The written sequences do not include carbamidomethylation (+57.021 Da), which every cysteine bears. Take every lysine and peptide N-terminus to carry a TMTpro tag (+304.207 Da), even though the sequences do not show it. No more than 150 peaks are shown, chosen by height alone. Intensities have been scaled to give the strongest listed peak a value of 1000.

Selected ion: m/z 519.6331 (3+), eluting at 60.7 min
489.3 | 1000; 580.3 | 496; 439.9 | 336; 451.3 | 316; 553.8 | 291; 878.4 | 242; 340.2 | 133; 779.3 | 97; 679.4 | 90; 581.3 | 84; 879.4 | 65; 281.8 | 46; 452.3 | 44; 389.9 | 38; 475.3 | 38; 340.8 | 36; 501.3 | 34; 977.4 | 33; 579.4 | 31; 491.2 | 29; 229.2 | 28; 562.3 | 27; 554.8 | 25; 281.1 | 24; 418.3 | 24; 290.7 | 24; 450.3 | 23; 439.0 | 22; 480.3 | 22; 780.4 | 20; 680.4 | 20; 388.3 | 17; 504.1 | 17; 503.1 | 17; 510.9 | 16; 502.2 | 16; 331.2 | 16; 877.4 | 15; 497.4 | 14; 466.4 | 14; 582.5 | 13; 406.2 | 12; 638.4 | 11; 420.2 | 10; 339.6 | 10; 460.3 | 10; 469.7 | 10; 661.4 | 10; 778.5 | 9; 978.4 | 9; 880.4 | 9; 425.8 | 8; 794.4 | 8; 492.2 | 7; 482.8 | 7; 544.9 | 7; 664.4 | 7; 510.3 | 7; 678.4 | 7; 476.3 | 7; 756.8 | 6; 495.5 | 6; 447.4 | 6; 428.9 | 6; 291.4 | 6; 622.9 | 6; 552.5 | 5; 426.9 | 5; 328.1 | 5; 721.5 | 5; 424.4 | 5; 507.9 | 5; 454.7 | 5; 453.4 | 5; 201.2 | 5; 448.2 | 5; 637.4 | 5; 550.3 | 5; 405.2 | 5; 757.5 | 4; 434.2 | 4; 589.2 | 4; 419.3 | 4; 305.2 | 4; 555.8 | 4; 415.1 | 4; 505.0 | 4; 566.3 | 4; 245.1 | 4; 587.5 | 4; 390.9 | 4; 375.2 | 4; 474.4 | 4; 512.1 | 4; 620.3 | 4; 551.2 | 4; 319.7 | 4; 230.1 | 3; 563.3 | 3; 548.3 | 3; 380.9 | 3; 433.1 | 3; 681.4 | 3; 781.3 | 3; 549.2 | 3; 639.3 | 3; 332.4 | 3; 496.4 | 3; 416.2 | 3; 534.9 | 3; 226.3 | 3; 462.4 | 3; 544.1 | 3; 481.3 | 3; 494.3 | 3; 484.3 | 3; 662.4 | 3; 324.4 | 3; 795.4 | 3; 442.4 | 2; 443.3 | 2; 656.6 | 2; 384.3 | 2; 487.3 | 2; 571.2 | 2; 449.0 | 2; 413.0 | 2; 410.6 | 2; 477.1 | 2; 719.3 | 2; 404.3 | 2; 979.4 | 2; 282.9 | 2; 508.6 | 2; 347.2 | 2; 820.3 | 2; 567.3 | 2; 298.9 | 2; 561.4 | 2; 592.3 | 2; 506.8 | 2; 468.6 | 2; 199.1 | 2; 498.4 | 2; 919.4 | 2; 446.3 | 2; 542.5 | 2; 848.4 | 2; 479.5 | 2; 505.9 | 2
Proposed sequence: MDIDVVEK
Confidence: high
Monoisotopic mass: 1555.8777 Da | Precursor mass error: -0.1 ppm | Share of listed intensity explained: 78% | Cleavages seen: 4 of 7 | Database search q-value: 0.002 | Protein match: Retinal-specific phospholipid-transporting ATPase ABCA4 (ABCA4, P78363) | Organism: Homo sapiens | Measured neutral mass: 1555.877 Da | Order not fixed by the main ion series: M1-D4
Interpreted peaks:
ion	m/z
y2(2+)	290.7
y3(2+)	340.2
y4(2+)	389.9
b5(2+)	439.9
y1	451.3
y1+i	452.3
b6-H2O(2+)	480.3
b6(2+)	489.3
b7(2+)	553.8
y2-H2O	562.3
y2-H2O+i	563.3
y2	580.3
y2+i	581.3
y3	679.4
y3+i	680.4
b4	779.3
b4+i	780.4
b5	878.4
b5+i	879.4
b6	977.4
b6+i	978.4

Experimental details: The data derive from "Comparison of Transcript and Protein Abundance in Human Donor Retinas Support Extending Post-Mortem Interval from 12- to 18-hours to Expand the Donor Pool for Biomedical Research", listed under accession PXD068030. Biological source: Homo sapiens. Experimental condition: material: retina (macular punch inferior to fovea); mixed in multiplex: post-mortem interval 12 h and 18 h, 7 donors; fraction: high pH fraction 22% acetonitrile. Proteins were digested with trypsin. Instrument: Orbitrap Eclipse; fragmentation: CID. MS2 resolution: low (0.5 m/z tolerance).